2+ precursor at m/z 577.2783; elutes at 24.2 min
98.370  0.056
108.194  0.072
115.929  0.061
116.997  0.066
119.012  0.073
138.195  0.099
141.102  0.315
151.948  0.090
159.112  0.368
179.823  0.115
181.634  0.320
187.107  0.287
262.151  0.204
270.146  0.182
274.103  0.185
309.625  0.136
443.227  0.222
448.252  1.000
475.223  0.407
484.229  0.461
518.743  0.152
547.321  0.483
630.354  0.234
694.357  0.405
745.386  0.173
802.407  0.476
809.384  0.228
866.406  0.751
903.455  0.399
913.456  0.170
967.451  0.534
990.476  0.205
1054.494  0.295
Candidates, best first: {"VSTGDM(ox)VSVSR": 0.99}
Modified residues: oxidation on M6 | Calculated monoisotopic mass: 1152.5445 Da | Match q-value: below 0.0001
Peaks accounted for: [(159.112, "a(2)"), (187.107, "b(2)"), (262.151, "y(2)"), (270.146, "b(3)-18"), (274.103, "internal-TGD"), (448.252, "y(4)"), (475.223, "y(9)-18(2+)"), (484.229, "y(9)(2+)"), (518.743, "y(10)-18(2+)"), (547.321, "y(5)"), (630.354, "y(6)-64"), (694.357, "y(6)"), (745.386, "y(7)-64"), (802.407, "y(8)-64"), (809.384, "y(7)"), (866.406, "y(8)"), (903.455, "y(9)-64"), (967.451, "y(9)"), (1054.494, "y(10)")]

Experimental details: Sample species: Arabidopsis thaliana. Experimental condition: genotype: DCS2 overexpression (YFP tag); treatment: immunoprecipitation bait DCS2 (YFP tag). Proteolysis was carried out with trypsin. Spectra were acquired by HCD fragmentation; the instrument was Orbitrap Fusion.